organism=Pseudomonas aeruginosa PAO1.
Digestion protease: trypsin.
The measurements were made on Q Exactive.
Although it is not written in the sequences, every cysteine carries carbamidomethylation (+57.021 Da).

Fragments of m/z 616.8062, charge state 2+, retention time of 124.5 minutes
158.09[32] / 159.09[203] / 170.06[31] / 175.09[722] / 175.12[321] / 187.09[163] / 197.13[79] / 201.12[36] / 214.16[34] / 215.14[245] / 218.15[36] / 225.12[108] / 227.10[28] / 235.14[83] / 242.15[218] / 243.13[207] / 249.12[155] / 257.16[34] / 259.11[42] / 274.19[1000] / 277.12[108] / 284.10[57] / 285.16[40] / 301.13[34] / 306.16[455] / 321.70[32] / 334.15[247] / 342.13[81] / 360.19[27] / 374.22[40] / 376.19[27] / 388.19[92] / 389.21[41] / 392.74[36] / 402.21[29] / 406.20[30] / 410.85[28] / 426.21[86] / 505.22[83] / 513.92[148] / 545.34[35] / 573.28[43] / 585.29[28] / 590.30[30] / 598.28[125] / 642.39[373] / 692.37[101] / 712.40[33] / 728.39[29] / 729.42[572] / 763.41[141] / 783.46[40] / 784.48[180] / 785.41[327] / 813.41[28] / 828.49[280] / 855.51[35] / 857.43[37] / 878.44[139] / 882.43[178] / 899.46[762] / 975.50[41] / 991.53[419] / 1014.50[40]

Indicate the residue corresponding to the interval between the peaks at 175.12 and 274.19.
The difference is 99.07, which corresponds to valine (V), residue mass 99.07.

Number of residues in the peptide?
10 residues long.

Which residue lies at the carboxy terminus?
R (arginine).

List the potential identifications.
FWNGLPEDVR
Reliability: 0.99
Alternatives: none close

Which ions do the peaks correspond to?
y1: 175.12
y2: 274.19
y3: 389.21
y6: 728.39
y7: 785.41
y8: 899.46
b2: 334.15
b4: 505.22
y1-NH3: 158.09
y2-NH3: 257.16
y5-NH3: 598.28
y8-NH3: 882.43
a2: 306.16
int PE: 227.10
int NGL: 285.16
int WN: 301.13
int PED: 342.13
immonium W: 159.09

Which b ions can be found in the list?
b2 and b4.

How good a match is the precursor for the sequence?
The theoretical m/z is 616.8066, which gives an error of -0.6 ppm.

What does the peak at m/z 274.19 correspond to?
Peak at m/z 274.19, assigned y2: the last 2 residues (VR), charge 1+.